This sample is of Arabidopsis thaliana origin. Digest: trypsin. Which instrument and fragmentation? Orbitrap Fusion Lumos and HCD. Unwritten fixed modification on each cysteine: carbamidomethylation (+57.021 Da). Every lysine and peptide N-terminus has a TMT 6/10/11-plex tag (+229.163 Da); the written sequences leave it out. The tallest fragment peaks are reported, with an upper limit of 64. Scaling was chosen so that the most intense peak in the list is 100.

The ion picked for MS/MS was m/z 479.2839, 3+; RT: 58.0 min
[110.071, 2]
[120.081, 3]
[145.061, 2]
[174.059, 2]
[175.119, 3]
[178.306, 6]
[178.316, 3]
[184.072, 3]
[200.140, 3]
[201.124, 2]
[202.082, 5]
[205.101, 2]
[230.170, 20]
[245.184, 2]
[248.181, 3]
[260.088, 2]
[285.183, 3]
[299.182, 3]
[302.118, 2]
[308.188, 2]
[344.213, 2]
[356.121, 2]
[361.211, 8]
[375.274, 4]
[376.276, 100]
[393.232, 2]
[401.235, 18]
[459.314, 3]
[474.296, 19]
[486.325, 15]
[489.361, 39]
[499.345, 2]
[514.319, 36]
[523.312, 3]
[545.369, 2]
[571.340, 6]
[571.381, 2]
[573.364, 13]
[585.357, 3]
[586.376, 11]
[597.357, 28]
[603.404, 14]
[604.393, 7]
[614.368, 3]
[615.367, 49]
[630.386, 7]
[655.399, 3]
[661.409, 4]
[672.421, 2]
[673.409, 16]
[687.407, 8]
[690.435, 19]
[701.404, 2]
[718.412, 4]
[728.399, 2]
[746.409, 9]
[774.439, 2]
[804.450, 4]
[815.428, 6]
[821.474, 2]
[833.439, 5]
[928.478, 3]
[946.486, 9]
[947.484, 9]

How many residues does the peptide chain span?
It has 10 residues.

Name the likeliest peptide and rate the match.
1. GGGLTMSNLK, confident, 99%

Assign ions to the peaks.
376.276: y1
615.367: b5
489.361: y2
514.319: b4
597.357: b5-H2O
230.170: tag ion
690.435: y4
401.235: b3
673.409: y4-NH3
486.325: a4
603.404: y3
586.376: y3-NH3
947.484: b8
746.409: b6
815.428: b7-H2O
202.082: int SN
833.439: b7
804.450: y5-NH3
718.412: a6
184.072: int SN-H2O
344.213: b2
821.474: y5
728.399: b6-H2O
245.184: y2++
672.421: y4-H2O
Likely co-fragmented peptide: MLVGGSGDIK, charge 3, m/z 478.95; its peaks: b2 474.296, b3 573.364, b4 630.386, y4 661.409, b5 687.407, b6 774.439, b8 946.486